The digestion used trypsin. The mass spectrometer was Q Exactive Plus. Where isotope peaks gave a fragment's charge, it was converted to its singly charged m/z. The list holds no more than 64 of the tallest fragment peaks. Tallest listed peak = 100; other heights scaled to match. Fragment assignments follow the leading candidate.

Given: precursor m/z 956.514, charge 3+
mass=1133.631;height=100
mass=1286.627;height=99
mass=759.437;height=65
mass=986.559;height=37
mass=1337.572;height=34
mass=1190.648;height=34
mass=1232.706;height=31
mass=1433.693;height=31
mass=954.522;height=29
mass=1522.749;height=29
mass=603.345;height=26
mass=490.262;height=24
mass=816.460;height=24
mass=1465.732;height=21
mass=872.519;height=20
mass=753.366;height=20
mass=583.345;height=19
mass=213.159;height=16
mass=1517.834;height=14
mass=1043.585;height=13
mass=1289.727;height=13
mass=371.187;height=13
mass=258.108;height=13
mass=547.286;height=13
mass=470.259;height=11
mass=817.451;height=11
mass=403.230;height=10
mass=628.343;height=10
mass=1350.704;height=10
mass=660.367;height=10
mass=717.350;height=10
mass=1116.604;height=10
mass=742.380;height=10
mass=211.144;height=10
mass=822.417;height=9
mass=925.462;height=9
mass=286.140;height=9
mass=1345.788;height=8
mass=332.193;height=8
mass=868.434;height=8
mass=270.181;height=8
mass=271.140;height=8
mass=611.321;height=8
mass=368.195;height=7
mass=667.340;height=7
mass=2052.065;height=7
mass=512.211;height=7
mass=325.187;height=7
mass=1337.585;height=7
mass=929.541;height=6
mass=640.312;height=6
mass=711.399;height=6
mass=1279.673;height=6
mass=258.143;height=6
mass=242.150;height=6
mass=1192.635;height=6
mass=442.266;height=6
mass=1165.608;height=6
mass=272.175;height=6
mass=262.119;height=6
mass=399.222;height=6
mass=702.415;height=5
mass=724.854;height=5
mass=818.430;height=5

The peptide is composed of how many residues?
27 residues long.

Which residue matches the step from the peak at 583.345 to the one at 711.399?
The residue mass of glutamine (Q) is 128.059, which matches the gap of 128.054.

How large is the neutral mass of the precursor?
First m/z − 1.00728, then × 3: 2866.520 Da.

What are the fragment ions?
1133.631 (y11) | 759.437 (y8) | 986.559 (y10) | 1190.648 (y22-H2O++) | 1232.706 (y12) | 954.522 (b9) | 1522.749 (b14) | 603.345 (y6) | 490.262 (y5) | 872.519 (y9) | 753.366 (b14-NH3++) | 583.345 (b6) | 213.159 (b2) | 1517.834 (y14) | 258.108 (internal GEA) | 470.259 (b5) | 403.230 (y4) | 1350.704 (b13) | 1116.604 (y11-NH3) | 286.140 (internal D(cam)L) | 1345.788 (y13) | 332.193 (y3) | 270.181 (b3) | 667.340 (b13-NH3++) | 711.399 (b7) | 1279.673 (b12) | 258.143 (internal D(cam)L-CO) | 242.150 (internal LQ) | 442.266 (a5) | 1165.608 (b11) | 262.119 (internal FN) | 399.222 (b4) | 702.415 (y7) | 818.430 (b15++)

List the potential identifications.
LVGEALQKDPNNAD(cam)LVFNLGVLSANAK [0.90]